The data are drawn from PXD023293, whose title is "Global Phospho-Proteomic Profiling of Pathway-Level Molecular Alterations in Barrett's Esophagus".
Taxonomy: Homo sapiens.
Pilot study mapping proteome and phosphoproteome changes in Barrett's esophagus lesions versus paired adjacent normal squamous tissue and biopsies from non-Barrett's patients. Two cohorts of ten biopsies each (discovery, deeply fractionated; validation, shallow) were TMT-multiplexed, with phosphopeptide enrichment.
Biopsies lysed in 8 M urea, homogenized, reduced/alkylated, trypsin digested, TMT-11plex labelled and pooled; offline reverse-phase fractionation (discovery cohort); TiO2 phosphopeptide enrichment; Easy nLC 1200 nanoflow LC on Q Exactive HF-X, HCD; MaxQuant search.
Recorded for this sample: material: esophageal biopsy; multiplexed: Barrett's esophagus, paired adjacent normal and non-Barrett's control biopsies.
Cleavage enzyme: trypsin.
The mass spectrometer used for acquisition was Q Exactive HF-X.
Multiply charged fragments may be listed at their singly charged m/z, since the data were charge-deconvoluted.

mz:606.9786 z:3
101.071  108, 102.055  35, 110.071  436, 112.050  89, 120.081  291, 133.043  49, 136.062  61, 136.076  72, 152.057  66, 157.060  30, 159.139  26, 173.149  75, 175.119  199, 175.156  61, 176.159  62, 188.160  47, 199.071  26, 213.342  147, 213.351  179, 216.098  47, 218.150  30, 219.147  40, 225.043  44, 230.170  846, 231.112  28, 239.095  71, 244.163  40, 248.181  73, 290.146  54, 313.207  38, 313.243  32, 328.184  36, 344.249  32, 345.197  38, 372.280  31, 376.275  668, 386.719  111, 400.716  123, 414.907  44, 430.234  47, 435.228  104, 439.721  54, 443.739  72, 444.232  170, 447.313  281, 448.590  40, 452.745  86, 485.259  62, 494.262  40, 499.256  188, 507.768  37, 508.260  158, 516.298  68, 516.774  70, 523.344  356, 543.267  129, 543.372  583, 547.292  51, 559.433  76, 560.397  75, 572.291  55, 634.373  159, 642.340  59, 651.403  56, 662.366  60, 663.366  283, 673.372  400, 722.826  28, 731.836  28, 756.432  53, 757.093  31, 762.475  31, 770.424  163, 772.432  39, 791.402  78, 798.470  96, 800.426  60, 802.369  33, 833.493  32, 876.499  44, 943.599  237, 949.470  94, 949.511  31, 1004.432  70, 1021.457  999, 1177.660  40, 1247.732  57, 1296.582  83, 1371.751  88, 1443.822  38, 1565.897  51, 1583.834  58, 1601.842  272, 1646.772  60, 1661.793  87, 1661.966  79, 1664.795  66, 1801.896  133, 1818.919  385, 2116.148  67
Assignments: y1 +K(tmt) at 376.275 | y2 +F at 523.344 | y3 +Q at 651.403 | y4 +F at 798.470 | b7 at 1021.457 | b9 +FQ at 1296.582 | y3-NH3 at 634.373 | b4-NH3 at 642.340 | b5-NH3 at 802.369 | b7-NH3 at 1004.432 | parent at 1818.919 | imm(Q) at 101.071 | imm(E) at 102.055 | imm(F) at 120.081 | imm(C(cam)) at 133.043 | whole tag at 230.170
Best candidate: (tmt)-REGSC(cam)SDFQFK(tmt) (strong)
Modified residues: a TMT 6/10/11-plex tag on the N-terminus, carbamidomethylation on C5 and a TMT 6/10/11-plex tag on K11
Chemical formula: C73[13C]8H125N19[15N]2O24S
Monoisotopic mass: 1817.9136 Da
Precursor mass error: +0.2 ppm
Explained intensity: 36%
Bond coverage: 4 of 10
Protein match: Protein POF1B (POF1B, Q8WVV4)
Order not fixed by the main ion series: R1-D7